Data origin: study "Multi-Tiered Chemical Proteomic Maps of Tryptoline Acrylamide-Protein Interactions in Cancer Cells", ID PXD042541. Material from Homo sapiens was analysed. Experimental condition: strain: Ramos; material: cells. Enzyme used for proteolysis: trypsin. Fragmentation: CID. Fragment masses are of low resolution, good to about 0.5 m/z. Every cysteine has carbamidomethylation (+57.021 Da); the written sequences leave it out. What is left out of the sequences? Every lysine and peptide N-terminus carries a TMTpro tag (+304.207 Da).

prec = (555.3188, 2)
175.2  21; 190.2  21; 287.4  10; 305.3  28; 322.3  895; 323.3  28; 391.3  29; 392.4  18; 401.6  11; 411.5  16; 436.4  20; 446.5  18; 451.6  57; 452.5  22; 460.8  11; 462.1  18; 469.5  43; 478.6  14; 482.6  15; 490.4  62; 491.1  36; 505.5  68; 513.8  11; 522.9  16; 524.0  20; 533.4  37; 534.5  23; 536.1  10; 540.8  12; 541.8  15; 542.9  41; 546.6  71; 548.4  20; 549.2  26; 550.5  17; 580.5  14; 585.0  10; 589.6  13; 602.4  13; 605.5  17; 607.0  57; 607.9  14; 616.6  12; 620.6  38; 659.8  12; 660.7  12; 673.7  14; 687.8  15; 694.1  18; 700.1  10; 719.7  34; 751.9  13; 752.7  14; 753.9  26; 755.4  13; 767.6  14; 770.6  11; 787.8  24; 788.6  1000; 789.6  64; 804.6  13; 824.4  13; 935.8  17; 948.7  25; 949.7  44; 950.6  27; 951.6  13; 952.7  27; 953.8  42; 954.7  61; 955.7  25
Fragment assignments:
y(1): 175.2
y(2): 322.3
b(2): 505.5
b(5): 788.6
y(2)-NH3: 305.3
y(4)-H2O: 490.4
prec-H2O++: 546.6
b(5) isotope: 789.6
Candidate peptides:
1. SLPADFR [0.90]
Monoisotopic mass: 1108.6201 Da
Mass error: +2.6 ppm
Share of listed intensity explained: 62%
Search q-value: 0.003
From protein: Endoribonuclease Dicer (DICER1, Q9UPY3)
Location: 1084-1090
Protein's organism: Homo sapiens
Measured neutral mass: 1108.623 Da
Order taken from the database: S1-L2, P3-D5